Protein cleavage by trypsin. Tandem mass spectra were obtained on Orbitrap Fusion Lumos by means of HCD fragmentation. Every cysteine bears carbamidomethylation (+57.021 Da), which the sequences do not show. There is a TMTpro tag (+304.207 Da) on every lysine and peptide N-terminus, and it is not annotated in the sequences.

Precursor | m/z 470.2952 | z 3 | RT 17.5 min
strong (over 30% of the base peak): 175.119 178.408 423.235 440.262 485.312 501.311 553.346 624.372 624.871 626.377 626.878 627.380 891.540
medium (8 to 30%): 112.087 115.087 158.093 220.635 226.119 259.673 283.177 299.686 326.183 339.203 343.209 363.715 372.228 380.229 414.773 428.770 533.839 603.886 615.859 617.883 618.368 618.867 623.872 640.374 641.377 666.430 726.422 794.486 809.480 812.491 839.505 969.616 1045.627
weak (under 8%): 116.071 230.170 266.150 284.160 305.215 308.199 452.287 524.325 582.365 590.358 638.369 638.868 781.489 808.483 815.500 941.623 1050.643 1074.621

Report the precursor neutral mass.
The value is 1407.864 Da, the product of (m/z − 1.00728) and 3.

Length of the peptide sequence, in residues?
The peptide is 10 residues long.

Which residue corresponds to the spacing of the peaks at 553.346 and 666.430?
The separation is 113.084, consistent with leucine or isoleucine (L/I) at residue mass 113.084.

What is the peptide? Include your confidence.
GRPQLLPPAR
Certainty: confident, 99%

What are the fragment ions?
112.087,immonium R-NH3
158.093,y1-NH3
175.119,y1
220.635,y4(2+)
226.119,PQ internal
259.673,b2(2+)
266.150,PPA internal
299.686,b3-NH3(2+)
305.215,intact tag
308.199,b3(2+)
326.183,y3-NH3
339.203,PQL internal
343.209,y3
363.715,b4-NH3(2+)
372.228,b4(2+)
423.235,y4-NH3
428.770,b5(2+)
440.262,y4
452.287,PQLL internal
485.312,b6(2+)
501.311,b2-NH3
524.325,y9(2+)
533.839,b7(2+)
553.346,y5
582.365,b8(2+)
617.883,b9(2+)
666.430,y6
726.422,b4-NH3
794.486,y7
839.505,b5-NH3
891.540,y8
941.623,a6
969.616,b6

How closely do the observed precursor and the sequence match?
The error is +0.2 ppm, given a calculated m/z of 470.2951.